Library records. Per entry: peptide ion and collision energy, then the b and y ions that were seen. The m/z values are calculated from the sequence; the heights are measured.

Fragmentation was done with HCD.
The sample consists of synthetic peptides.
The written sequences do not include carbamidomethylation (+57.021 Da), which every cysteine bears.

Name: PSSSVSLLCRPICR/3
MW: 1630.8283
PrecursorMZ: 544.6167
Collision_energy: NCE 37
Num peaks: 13
175.119 16 y1
185.092 11 b2
272.124 1 b3
335.150 2 y2
431.213 2 y6^2
487.755 3 y7^2
544.297 10 y8^2
545.286 21 y4
587.813 19 y9^2
637.347 11 y10^2
680.863 17 y11^2
724.379 52 y12^2
767.895 100 y13^2

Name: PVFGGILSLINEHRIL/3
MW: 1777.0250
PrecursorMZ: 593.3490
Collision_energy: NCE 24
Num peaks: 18
132.102 22 y1
197.128 52 b2
245.186 10 y2
344.197 8 b3
401.287 6 y3
447.761 8 y7^2
538.346 14 y4
547.819 6 y9^2
571.324 6 b6
604.362 14 y10^2
667.389 6 y5
689.414 14 y12^2
717.925 36 y13^2
781.432 24 y6
791.459 100 y14^2
840.993 12 y15^2
894.516 8 y7
1094.632 6 y9

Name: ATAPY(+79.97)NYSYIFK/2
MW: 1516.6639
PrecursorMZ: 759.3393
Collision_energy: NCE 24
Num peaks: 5
294.181 2 y2
637.778 100 y9^2
673.297 34 y10^2
1274.549 8 y9
1345.586 1 y10

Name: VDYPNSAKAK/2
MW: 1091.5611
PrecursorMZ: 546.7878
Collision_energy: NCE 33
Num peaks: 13
147.113 11 y1
215.103 29 b2
218.150 6 y2
346.245 6 y3
358.208 36 y7^2
378.166 4 b3
417.282 5 y4
439.740 27 y8^2
504.314 9 y5
618.357 18 y6
715.410 100 y7
878.473 21 y8
993.500 20 y9

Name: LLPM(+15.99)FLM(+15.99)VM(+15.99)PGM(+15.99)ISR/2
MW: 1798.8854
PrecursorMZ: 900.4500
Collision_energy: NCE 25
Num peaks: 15
175.119 1 y1
227.175 1 b2
262.151 2 y2
618.332 1 b5
676.345 9 y6
787.366 100 y13^2
823.380 4 y7
843.908 2 y14^2
922.448 3 y8
977.520 2 b8
1069.484 3 y9
1124.555 2 b9
1182.568 3 y10
1329.636 2 y11
1573.724 2 y13

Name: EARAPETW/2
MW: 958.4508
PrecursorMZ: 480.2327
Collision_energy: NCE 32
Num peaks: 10
205.097 86 y1
306.145 45 y2
357.188 17 b3
378.188 3 b7^2
428.225 14 b4
525.278 10 b5
654.321 100 b6
755.368 60 b7
759.378 6 y6
830.416 3 y7

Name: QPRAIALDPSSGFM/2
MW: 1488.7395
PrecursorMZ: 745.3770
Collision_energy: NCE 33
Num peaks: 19
150.058 18 y1
297.127 24 y2
354.148 3 y3
433.248 2 b8^2
441.180 5 y4
481.775 5 b9^2
525.291 1 b10^2
566.341 7 b5
597.317 2 b12^2
625.265 28 y6
637.378 8 b6
670.852 2 b13^2
740.292 2 y7
750.462 24 b7
865.489 100 b8
1049.574 9 b10
1136.606 5 b11
1193.627 26 b12
1340.696 2 b13

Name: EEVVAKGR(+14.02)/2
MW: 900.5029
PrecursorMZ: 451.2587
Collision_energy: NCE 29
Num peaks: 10
189.135 13 y1
246.156 12 y2
259.092 51 b2
272.682 9 y5^2
322.216 55 y6^2
358.161 8 b3
374.251 29 y3
445.288 100 y4
544.357 82 y5
643.425 42 y6

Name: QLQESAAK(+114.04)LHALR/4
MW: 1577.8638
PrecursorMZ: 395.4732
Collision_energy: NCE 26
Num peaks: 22
175.119 7 y1
242.150 8 b2
248.653 5 y4^2
288.203 6 y2
305.195 7 y5^2
308.191 7 y7^3
331.870 7 y8^3
359.240 21 y3
360.881 8 y9^3
370.208 9 b3
426.264 31 y6^2
446.581 3 y11^3
461.783 100 y7^2
496.299 26 y4
497.301 66 y8^2
499.251 11 b4
540.817 38 y9^2
586.283 5 b5
605.339 9 y10^2
609.383 23 y5
610.823 2 b10^2
851.521 6 y6

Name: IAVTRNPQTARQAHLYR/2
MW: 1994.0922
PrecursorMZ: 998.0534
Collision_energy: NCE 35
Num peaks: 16
175.119 57 y1
185.128 43 b2
284.197 14 b3
338.182 14 y2
451.266 14 y3
541.346 71 b5
588.325 29 y4
604.847 29 b11^2
655.389 71 b6
659.362 29 y5
787.421 29 y6
805.935 29 y13^2
829.466 29 b15^2
910.998 100 b16^2
981.548 71 b9
1340.718 29 y11

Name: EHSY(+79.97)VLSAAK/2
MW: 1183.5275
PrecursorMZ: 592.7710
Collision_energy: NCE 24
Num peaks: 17
147.113 24 y1
218.150 13 y2
267.109 50 b2
289.187 9 y3
354.141 2 b3
376.219 14 y4
489.303 10 y5
519.718 1 b9^2
528.250 38 y9^2
588.372 7 y6
696.239 3 b5
809.323 5 b6
831.401 10 y7
896.355 2 b7
918.433 100 y8
967.392 2 b8
1038.429 13 b9

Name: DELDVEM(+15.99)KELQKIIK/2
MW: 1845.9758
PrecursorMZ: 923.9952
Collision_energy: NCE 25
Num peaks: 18
147.113 16 y1
245.077 26 b2
260.197 29 y2
358.161 18 b3
373.281 25 y3
473.188 34 b4
572.256 10 b5
573.849 13 y9^2
687.905 42 y11^2
701.299 14 b6
745.418 39 y12^2
794.400 53 b13^2
801.960 56 y13^2
850.942 100 b14^2
866.482 46 y14^2
871.561 21 y7
1146.692 15 y9
1275.734 17 y10

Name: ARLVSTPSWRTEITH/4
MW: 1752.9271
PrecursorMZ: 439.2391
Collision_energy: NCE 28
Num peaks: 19
156.077 42 y1
228.146 6 b2
257.124 11 y2
264.169 3 b5^2
341.230 17 b3
370.208 2 y3
376.193 66 y9^3
409.875 1 y10^3
419.235 1 b11^3
440.298 25 b4
471.743 11 y7^2
515.259 41 y8^2
527.330 23 b5
563.786 100 y9^2
614.309 4 y10^2
628.378 20 b6
657.826 2 y11^2
942.479 2 y7
1029.511 2 y8